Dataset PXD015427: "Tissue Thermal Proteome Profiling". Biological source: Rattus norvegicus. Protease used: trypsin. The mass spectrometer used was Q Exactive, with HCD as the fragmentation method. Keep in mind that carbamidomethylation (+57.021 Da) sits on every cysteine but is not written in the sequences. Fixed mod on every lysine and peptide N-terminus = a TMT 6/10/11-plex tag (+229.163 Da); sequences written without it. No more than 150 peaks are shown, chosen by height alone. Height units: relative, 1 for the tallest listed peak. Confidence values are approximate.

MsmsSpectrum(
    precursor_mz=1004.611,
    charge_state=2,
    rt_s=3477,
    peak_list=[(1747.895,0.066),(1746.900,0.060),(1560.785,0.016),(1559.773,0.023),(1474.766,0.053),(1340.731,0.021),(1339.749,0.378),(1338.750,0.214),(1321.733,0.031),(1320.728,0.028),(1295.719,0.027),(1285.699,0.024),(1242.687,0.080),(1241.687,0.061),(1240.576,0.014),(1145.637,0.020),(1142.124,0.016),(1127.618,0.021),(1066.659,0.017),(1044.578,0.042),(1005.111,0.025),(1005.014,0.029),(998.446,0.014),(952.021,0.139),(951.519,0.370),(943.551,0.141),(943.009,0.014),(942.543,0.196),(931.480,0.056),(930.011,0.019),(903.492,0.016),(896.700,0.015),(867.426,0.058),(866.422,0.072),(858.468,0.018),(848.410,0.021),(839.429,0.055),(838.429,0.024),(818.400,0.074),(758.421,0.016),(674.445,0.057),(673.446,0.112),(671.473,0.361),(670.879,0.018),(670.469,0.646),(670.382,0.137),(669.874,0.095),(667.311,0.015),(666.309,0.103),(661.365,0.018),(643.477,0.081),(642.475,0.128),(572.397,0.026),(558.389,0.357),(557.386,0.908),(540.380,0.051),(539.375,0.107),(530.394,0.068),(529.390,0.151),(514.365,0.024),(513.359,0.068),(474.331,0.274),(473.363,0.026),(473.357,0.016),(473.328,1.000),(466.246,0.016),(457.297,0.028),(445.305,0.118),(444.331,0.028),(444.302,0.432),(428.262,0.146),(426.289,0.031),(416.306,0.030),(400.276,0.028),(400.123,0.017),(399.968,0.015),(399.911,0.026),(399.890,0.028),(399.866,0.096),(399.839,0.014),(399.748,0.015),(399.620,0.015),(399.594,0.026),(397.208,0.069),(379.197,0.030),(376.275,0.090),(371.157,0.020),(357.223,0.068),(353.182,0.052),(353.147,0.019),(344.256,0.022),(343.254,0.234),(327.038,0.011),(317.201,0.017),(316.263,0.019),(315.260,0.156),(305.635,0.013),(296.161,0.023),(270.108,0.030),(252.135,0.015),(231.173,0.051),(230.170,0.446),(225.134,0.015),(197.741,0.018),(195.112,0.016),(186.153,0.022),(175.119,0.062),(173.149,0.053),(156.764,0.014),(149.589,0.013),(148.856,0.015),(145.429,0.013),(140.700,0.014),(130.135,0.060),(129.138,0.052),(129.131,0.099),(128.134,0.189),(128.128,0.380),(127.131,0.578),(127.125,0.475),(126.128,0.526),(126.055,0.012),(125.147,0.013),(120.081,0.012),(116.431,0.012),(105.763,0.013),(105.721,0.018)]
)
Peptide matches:
- LTLLPPTTPGDTVPK (high)
Calculated mass: 2007.2022 Da
Explained intensity: 76%
Backbone bonds with an ion: 10 of 14
Order not fixed by the main ion series: P6-T8, P9-D11
Interpreted peaks:
ion	m/z
reporter	126.128
reporter	127.125
reporter	127.131
reporter	128.128
reporter	128.134
reporter	129.131
reporter	129.138
reporter	130.135
internal-PP	195.112
cleaved tag	230.170
cleaved tag isotope	231.173
internal-PGD	270.108
internal-PPT	296.161
a1	315.260
a1 isotope	316.263
b1	343.254
b1 isotope	344.256
internal-TPGD	371.157
y1	376.275
internal-PPTT	397.208
a2	416.306
b2-H2O	426.289
b2	444.302
b2 isotope	445.305
y2	473.328
y2 isotope	474.331
a3	529.390
a3 isotope	530.394
b3-H2O	539.375
b3-H2O isotope	540.380
b3	557.386
b3 isotope	558.389
y3	572.397
a4	642.475
a4 isotope	643.477
y11-NH3²⁺	661.365
y11²⁺	669.874
y11²⁺ isotope	670.382
b4	670.469
y11²⁺ 2nd isotope	670.879
b4 isotope	671.473
y4	673.446
y4 isotope	674.445
y7	942.543
y7 isotope	943.551
b8	1066.659
y9-NH3	1127.618
y10	1241.687
y10 isotope	1242.687
y11-H2O	1320.728
y11-NH3	1321.733
y11	1338.750